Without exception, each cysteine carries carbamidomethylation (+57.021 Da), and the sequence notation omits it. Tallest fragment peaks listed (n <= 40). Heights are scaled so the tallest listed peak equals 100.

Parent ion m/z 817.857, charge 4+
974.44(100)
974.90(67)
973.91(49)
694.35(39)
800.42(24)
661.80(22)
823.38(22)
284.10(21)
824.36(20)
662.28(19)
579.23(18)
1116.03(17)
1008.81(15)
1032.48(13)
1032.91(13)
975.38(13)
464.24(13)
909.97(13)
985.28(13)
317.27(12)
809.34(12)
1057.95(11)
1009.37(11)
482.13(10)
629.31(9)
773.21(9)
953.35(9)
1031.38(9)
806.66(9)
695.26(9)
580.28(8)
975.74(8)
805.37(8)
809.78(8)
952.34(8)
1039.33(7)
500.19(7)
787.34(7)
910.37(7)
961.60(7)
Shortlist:
#1 KGTTQSDEALVDEAKDEEPADSEEDDFAAR (90%)
Calculated monoisotopic mass: 3267.4175 Da
Bond coverage: 11 of 29
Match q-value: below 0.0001
Organism: Prymnesium parvum
Annotated peaks:
- y3, 317.27
- y4, 464.24
- y5, 579.23
- y5 M+1, 580.28
- y12++, 661.80
- y6, 694.35
- y6 M+1, 695.26
- b22+++, 773.21
- b15++, 787.34
- y7-H2O, 805.37
- y7, 823.38
- y8, 952.34
- b18++, 974.44
- b10, 1031.38
- y9, 1039.33
- b20++, 1057.95

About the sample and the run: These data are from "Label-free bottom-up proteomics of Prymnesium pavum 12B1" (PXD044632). The material is from Prymnesium parvum. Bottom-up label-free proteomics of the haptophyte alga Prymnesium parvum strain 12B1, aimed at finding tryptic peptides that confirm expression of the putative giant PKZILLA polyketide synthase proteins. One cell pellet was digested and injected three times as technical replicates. Experimental condition: strain: 12B1; material: lyophilized cell pellet; extract: tryptic peptides (urea/SDS lysate). Proteolysis: trypsin. Peptides were fragmented with CID and the spectra were recorded on Orbitrap Fusion. Fragment m/z values are accurate only to about 0.5.